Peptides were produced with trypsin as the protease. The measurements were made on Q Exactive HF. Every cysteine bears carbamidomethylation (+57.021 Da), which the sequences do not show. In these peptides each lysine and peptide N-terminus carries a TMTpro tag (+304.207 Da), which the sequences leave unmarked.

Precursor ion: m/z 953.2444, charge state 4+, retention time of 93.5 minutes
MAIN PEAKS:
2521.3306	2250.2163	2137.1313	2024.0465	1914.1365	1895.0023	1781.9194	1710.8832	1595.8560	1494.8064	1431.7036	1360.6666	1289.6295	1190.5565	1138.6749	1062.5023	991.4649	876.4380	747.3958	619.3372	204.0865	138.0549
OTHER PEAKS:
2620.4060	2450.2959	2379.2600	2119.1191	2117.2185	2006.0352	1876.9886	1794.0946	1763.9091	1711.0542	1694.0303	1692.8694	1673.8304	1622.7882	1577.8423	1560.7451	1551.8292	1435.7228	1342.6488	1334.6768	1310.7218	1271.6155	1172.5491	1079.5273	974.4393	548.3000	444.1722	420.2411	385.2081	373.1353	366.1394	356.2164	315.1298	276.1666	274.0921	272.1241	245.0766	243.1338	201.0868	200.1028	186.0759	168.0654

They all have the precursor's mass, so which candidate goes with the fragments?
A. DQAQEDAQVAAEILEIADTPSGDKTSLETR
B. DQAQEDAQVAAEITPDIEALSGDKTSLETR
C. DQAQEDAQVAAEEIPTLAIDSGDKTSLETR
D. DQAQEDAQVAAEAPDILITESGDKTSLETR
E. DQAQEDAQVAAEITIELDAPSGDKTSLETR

A, that is, DQAQEDAQVAAEILEIADTPSGDKTSLETR.

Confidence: very high
Assigned peaks: 200.1028 -> internal-QA, 201.0868 -> internal-AE, 243.1338 -> internal-EI, 245.0766 -> internal-ED, 272.1241 -> internal-AAE, 276.1666 -> y2, 315.1298 -> internal-DAQ, 356.2164 -> internal-EIL, 373.1353 -> internal-QED, 385.2081 -> internal-AAEI, 420.2411 -> b1, 444.1722 -> internal-AQED, 548.3000 -> b2, 619.3372 -> b3, 747.3958 -> b4, 876.4380 -> b5, 974.4393 -> b6-17, 991.4649 -> b6, 1062.5023 -> b7, 1138.6749 -> y7, 1172.5491 -> b8-18, 1190.5565 -> b8, 1271.6155 -> b9-18, 1289.6295 -> b9, 1310.7218 -> y9, 1342.6488 -> b10-18, 1360.6666 -> b10, 1431.7036 -> b11, 1494.8064 -> y11, 1560.7451 -> b12, 1577.8423 -> y12-18, 1595.8560 -> y12, 1673.8304 -> b13, 1692.8694 -> y13-18, 1710.8832 -> y13, 1763.9091 -> y14-18, 1781.9194 -> y14, 1876.9886 -> y15-18, 1895.0023 -> y15, 2006.0352 -> y16-18, 2024.0465 -> y16, 2119.1191 -> y17-18, 2137.1313 -> y17, 2250.2163 -> y18, 2379.2600 -> y19, 2450.2959 -> y20, 2521.3306 -> y21, 2620.4060 -> y22